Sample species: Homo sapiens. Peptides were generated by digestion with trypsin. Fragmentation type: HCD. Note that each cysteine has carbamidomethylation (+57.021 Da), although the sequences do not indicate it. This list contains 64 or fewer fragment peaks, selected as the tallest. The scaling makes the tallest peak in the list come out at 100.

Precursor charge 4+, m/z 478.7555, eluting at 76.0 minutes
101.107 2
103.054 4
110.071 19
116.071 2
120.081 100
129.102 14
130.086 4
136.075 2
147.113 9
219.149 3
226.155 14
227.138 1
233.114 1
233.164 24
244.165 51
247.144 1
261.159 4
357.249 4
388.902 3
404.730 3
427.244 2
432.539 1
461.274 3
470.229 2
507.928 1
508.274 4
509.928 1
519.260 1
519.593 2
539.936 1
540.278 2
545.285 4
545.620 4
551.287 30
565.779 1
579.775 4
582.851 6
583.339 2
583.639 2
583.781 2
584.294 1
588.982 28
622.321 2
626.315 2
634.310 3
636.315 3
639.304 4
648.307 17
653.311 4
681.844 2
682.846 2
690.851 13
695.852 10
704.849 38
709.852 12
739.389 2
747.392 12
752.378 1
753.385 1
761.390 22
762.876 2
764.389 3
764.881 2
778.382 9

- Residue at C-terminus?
  Lysine, K.

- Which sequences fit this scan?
  FLENEDRRSASLHLPK
Match probability: 0.99
Runners-up: none close

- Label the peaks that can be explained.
  147.113  y1
244.165  y2
357.249  y3
582.851  y10²⁺
388.902  y10³⁺
427.244  y11³⁺
508.274  y13³⁺
551.287  y14³⁺
588.982  y15³⁺
261.159  b2
653.311  b11²⁺
709.852  b12²⁺
778.382  b13²⁺
519.260  b13³⁺
129.102  y1-H2O
130.086  y1-NH3
226.155  y2-H2O
227.138  y2-NH3
753.385  y13-NH3²⁺
233.164  a2
101.107  imm K
110.071  imm H
120.081  imm F
519.593  b13³⁺+i

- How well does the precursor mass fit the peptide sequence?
  Against the calculated m/z of 478.7563, the error is -1.8 ppm.